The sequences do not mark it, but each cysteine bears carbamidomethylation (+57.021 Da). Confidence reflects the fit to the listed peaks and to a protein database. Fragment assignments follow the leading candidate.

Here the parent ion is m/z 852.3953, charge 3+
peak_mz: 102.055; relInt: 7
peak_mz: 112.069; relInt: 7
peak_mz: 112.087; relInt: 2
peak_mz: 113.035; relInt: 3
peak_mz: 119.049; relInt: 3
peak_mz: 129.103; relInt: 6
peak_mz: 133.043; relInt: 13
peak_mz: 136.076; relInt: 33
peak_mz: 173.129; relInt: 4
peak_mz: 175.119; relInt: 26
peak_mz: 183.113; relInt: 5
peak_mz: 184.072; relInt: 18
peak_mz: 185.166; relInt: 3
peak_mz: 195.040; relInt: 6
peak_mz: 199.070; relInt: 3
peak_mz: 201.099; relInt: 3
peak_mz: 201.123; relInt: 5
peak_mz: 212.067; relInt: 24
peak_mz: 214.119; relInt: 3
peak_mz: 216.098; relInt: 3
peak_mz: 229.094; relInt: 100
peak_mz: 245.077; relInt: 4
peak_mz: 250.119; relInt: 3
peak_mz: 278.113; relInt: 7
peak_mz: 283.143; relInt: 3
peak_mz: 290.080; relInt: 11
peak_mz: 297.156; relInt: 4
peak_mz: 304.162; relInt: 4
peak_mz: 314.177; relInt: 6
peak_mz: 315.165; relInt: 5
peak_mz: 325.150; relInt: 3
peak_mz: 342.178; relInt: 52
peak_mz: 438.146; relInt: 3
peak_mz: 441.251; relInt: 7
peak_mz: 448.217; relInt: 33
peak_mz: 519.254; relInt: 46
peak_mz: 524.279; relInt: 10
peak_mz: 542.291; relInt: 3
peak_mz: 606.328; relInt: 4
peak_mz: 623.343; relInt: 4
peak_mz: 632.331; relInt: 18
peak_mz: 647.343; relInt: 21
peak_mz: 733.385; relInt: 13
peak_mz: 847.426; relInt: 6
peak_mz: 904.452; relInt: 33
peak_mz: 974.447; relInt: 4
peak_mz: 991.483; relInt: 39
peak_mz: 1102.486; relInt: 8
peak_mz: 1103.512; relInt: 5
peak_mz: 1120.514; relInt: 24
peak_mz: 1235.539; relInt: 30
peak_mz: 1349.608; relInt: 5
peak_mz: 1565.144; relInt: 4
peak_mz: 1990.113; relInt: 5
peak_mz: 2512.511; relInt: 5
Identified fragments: 175.119 y1 +R; 304.162 y2 +E; 448.217 y4 +GS; 519.254 y5 +A; 632.331 y6 +I; 733.385 y7 +T; 847.426 y8 +N; 904.452 y9 +G; 991.483 y10 +S; 1120.514 y11 +E; 1235.539 y12 +D; 229.094 b2 +NN; 342.178 b3 +I; 441.251 b4 +V; 542.291 b5 +T; 216.098 y4-17^2+; 974.447 y10-17; 1103.512 y11-17; 212.067 b2-17; 325.150 b3-17; 524.279 b5-18; 623.343 b6-18; 201.099 a2; 314.177 a3; 173.129 int VT-28; 183.113 int VT-18; 201.123 int VT; 214.119 int VN; 245.077 int DE; 250.119 int NY-28; 278.113 int NY; 290.080 int CE; 297.156 int TVN-18; 315.165 int TVN; 438.146 int NYC; 102.055 imm. E; 112.087 imm. R-17; 133.043 imm. C(cam); 136.076 imm. Y
ID: NNIVTVNYCELDESGNTIAGSER
Conf.: very high
Formula: C104H167N31O42S
Monoisotopic mass: 2554.1606 Da
Precursor error: +1.4 ppm
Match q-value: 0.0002
Neutral mass: 2554.164 Da
Order not shown by the fragments: V6-L11, G20-S21

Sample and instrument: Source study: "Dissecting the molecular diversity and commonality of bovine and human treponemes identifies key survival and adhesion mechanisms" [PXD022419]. Experimental condition: organism: Treponema pedis; material: cell pellet. The proteins were cleaved with trypsin. Analysis was carried out on Q Exactive.